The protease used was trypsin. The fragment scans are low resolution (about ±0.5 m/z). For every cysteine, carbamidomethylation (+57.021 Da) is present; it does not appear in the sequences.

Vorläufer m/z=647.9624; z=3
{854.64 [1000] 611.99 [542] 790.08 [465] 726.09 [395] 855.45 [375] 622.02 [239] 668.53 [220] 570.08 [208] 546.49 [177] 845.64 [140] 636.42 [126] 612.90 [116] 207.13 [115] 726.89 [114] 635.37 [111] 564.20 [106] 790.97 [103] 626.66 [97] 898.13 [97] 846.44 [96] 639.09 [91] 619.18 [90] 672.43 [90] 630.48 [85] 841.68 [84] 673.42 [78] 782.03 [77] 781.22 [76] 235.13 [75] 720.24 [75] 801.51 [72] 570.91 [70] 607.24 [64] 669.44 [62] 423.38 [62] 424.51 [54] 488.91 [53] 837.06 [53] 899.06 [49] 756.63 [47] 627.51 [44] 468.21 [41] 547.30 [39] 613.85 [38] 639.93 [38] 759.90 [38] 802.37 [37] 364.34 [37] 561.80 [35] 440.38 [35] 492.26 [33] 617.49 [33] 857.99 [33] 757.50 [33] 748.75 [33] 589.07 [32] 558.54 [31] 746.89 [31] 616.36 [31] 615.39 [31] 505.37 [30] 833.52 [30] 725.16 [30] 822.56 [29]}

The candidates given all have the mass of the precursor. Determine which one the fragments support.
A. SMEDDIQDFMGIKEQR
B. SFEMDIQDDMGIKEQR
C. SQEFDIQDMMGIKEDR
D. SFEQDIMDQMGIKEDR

D = SFEQDIMDQMGIKEDR. In terms of matched b and y ions, the counts are 3 for A, 7 for B, 8 for C and 14 for D.

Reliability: 0.99
What each peak is:
207.13,a2
235.13,b2
488.91,y8 2+
492.26,b4
546.49,y9 2+
570.08,y14 3+
607.24,b5
611.99,y10 2+
619.18,y15 3+
668.53,y11 2+
720.24,b6
726.09,y12 2+
790.08,y13 2+
854.64,y14 2+